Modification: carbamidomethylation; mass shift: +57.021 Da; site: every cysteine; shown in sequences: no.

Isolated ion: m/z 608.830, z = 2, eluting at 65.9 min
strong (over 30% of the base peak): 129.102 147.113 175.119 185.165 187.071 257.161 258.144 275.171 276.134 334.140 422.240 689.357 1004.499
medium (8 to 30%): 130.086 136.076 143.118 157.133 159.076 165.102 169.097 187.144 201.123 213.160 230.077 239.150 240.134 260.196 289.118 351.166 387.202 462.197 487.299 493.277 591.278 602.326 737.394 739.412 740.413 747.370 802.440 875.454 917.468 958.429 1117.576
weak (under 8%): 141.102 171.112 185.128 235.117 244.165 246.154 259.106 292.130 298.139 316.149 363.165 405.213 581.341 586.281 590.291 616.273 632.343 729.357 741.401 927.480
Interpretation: VLSDLSDQLAR
Confidence: secure
Elemental formula: C51H89N15O19
Intensity explained: 27%
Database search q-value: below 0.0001
Protein's organism: Cupriavidus metallidurans
Observed mass: 1215.645 Da
Order not fixed by the main ion series: Q8-L9
Matched peaks: 1004.499 = y9, 185.165 = a2, 689.357 = y6, 175.119 = y1, 802.440 = y7, 213.160 = b2, 487.299 = y4, 917.468 = y8, 602.326 = y5, 1117.576 = y10, 316.149 = internal LSD, 246.154 = y2, 298.139 = internal LSD-H2O
Likely interfering peptide: DGGIKDWADLK, 2+, precursor 609.31. Ions: 147.113 = y1, 230.077 = b3, 260.196 = y2, 586.281 = b6, 632.343 = y5, 747.370 = y6, 958.429 = b9

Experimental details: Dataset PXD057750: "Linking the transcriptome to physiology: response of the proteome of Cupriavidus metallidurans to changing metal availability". The sample comes from Cupriavidus metallidurans CH34. Sample conditions: medium: Tris-buffered mineral salt medium with sodium gluconate. The proteins had been digested by trypsin. The mass spectrometer used was Orbitrap Exploris 480, with HCD as the fragmentation method.